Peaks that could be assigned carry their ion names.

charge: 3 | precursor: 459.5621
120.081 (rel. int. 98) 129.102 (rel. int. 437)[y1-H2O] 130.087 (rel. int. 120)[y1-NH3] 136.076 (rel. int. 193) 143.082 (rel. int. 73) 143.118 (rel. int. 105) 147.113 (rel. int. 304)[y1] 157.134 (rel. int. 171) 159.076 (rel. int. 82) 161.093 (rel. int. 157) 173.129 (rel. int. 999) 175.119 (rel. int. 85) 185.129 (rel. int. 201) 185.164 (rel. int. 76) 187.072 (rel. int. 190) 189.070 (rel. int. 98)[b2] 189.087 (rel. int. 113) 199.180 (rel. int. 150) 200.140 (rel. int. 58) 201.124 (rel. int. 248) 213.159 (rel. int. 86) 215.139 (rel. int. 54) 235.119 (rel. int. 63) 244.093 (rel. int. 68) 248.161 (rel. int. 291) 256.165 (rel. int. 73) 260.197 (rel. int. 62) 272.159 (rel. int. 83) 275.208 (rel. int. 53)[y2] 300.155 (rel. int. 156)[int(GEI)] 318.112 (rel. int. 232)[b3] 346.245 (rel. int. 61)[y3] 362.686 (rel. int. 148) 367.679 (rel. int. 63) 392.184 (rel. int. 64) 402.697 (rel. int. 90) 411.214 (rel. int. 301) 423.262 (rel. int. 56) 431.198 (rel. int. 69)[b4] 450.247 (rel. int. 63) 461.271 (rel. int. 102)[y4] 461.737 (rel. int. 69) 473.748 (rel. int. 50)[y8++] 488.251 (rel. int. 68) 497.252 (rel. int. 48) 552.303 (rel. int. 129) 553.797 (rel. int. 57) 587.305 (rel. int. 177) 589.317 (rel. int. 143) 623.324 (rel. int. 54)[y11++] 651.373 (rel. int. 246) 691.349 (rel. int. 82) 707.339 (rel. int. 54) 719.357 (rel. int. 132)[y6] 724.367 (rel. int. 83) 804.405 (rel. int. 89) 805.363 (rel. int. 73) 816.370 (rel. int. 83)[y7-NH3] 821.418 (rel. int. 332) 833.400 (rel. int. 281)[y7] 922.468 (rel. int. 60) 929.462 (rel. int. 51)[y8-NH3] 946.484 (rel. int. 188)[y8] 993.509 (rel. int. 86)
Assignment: MGEIINEEDAKK
Certainty: very strong
Not ruled out: n/a
Calculated monoisotopic mass: 1375.6653 Da; Precursor mass error: -0.6 ppm; Bond coverage: 10 of 11; Measured neutral mass: 1375.664 Da; Stretches of unproven order: none

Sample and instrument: Sample conditions: organism: Metallosphaera javensis and Candidatus Micrarchaeota ARM-1; material: whole cells; treatment: co-culture with symbiont ARM-1. Enzyme: trypsin. The peptide ions were fragmented by HCD; the mass spectrometer was Orbitrap Exploris 480.